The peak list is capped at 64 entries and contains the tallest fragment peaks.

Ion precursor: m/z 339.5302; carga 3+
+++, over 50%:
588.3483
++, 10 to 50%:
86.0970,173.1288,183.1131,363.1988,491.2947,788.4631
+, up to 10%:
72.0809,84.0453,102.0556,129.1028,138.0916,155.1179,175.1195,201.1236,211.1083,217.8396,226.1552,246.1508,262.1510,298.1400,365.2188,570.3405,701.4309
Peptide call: EVSLPKTSR
Probability correct: 99%
Intensity explained: 76%
Cleavages seen: 7 of 8
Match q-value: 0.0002
From protein: Ectopic P granules protein 5 homolog (EPG5, Q9HCE0)
Protein's organism: Homo sapiens
Precursor neutral mass: 1015.569 Da
Explained peaks: 72.0809 -> imm(V); 84.0453 -> imm(E-H2O); 86.0970 -> imm(L/I); 102.0556 -> a1; 175.1195 -> y1; 201.1236 -> a2; 211.1083 -> b2-H2O; 226.1552 -> int. PK; 246.1508 -> y4++; 262.1510 -> y2; 298.1400 -> b3-H2O; 363.1988 -> y3; 491.2947 -> y4; 570.3405 -> y5-H2O; 588.3483 -> y5; 701.4309 -> y6; 788.4631 -> y7

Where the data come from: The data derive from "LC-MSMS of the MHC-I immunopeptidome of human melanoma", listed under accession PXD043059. Origin (species): Homo sapiens. The sample: extract: MHC class I immunoprecipitated peptides. The peptides under study were measured in the absence of a protease digestion step. Data were collected on orbitrap.